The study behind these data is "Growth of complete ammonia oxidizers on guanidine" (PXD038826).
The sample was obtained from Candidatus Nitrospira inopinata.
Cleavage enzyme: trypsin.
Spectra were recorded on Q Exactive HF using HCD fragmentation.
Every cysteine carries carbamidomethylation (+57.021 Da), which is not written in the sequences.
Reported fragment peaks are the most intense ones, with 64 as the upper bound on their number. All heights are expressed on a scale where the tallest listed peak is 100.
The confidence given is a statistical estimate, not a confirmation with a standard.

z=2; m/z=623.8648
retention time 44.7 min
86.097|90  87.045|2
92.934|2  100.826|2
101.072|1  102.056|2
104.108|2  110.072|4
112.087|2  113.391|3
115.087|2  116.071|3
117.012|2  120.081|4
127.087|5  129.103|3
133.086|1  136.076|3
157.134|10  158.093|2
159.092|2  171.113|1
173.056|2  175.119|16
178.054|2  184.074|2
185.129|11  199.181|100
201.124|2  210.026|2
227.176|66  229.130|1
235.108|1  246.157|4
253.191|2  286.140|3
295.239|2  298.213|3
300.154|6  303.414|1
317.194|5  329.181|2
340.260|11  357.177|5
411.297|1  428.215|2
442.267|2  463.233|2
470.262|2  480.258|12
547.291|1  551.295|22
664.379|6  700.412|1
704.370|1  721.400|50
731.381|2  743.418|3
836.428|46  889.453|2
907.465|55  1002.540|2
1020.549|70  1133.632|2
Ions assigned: y1 +R 175.119, y2 +A 246.157, y3 +A 317.194, y4 +Y 480.258, y5 +A 551.295, y6 +L 664.379, y7 +G 721.400, y8 +D 836.428, y9 +A 907.465, y10 +L 1020.549, y11 +I 1133.632, b2 +LI 227.176, b3 +L 340.260, b4 +A 411.297, y1-NH3 158.093, y2-NH3 229.130, y4-NH3 463.233, y7-NH3 704.370, y9-H2O 889.453, y10-H2O 1002.540, a2 199.181, int(LA-CO) 157.134, int(GL) 171.113, int(DG) 173.056, int(LA) 185.129, int(AY) 235.108, int(DGL) 286.140, int(ILA) 298.213, int(LAD) 300.154, int(LADG) 357.177, imm L/I 86.097, imm R-NH3 112.087, imm Y 136.076
Ranked matches: {"LILADGLAYAAR": "very strong"}
Chemical formula: C57H95N15O16
Calculated mass: 1245.7081 Da
Precursor mass error: +5.6 ppm
Bonds covered: 11 of 11
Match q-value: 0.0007